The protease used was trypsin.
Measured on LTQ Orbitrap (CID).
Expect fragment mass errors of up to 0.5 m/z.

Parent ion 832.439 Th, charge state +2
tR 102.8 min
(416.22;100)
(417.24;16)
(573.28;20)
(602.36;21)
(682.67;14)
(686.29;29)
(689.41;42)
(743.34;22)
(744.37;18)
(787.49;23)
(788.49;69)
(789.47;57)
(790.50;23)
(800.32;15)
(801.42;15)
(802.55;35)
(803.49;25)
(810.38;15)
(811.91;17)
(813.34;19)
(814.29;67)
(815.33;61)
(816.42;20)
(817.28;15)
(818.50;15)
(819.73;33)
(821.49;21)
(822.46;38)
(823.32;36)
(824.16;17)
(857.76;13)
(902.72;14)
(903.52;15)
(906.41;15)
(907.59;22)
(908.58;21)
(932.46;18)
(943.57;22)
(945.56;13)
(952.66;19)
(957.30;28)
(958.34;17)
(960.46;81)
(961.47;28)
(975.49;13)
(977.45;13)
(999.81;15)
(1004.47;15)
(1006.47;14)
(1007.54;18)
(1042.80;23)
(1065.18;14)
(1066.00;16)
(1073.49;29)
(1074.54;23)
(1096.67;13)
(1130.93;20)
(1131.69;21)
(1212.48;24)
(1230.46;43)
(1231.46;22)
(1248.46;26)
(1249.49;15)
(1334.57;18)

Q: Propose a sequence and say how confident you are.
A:
1. TPMGGFLGTLSSVPATK [very high]

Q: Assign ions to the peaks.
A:
  416.22 y4
  960.46 y10
  689.41 y7
  802.55 y8
  686.29 b7-H2O
  1073.49 y11
  961.47 y10 13C
  1248.46 b13
  1074.54 y11 13C
  743.34 b8-H2O
  602.36 y6
  573.28 b6-H2O
  1334.57 y14
  417.24 y4 13C
  903.52 y9
  1249.49 b13 13C
  975.49 b10

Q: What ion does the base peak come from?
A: The m/z 416.22 peak is y4, meaning the last 4 residues (PATK), charge 1+.

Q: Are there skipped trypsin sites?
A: No missed sites.